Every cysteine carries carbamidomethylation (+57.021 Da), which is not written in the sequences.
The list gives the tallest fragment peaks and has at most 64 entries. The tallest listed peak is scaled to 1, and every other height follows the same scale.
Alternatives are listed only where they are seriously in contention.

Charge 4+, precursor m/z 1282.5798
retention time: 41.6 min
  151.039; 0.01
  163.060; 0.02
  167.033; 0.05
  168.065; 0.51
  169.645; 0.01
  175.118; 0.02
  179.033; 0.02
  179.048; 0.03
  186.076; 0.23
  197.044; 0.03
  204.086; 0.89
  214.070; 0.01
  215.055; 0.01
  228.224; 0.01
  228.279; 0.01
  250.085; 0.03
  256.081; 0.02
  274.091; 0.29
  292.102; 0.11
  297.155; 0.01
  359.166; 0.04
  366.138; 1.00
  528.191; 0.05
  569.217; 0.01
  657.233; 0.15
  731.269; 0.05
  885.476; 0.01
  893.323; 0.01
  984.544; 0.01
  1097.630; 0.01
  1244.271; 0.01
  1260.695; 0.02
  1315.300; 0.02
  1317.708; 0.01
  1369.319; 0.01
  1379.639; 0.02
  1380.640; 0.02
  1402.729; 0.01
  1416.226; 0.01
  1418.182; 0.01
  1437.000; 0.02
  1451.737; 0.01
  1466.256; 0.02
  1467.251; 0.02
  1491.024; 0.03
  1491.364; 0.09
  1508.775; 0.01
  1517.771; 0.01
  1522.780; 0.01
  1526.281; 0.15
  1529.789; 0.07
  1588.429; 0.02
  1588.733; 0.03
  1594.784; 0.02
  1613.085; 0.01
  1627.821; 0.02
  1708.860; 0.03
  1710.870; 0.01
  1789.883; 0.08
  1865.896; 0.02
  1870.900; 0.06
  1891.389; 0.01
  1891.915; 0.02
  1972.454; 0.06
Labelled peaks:
168.065 ox HexNAc-2H2O
175.118 y1
186.076 ox HexNAc-H2O
204.086 ox HexNAc
274.091 ox NeuAc-H2O
292.102 ox NeuAc
359.166 b3
366.138 ox HexHexNAc
528.191 ox Hex2HexNAc
657.233 ox HexHexNAcNeuAc
885.476 b8
984.544 b9
1097.630 b10
1260.695 b11
1317.708 b12
1526.281 Y1^2+
1529.789 b14
1627.821 Y2^2+
1708.860 Y3^2+
1789.883 Y4^2+
1870.900 Y5^2+
Best candidate: RSDSVILNVLYGPDAPTISPLN(HexNAc5Hex6NeuAc1)TSYR
Reliability: 0.90
Mods: an N-glycan of composition HexNAc5Hex6NeuAc1 on N22; Chemical formula: C213H344N40O104; Calculated mass: 5126.2859 Da; Precursor mass error: +0.8 ppm; Share of listed intensity explained: 81%; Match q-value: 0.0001; Residues the ladder does not order: R1-D3, S4-N8, P13-D14, A15-Y25

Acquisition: Digestion was done with trypsin. Which fragmentation method? HCD.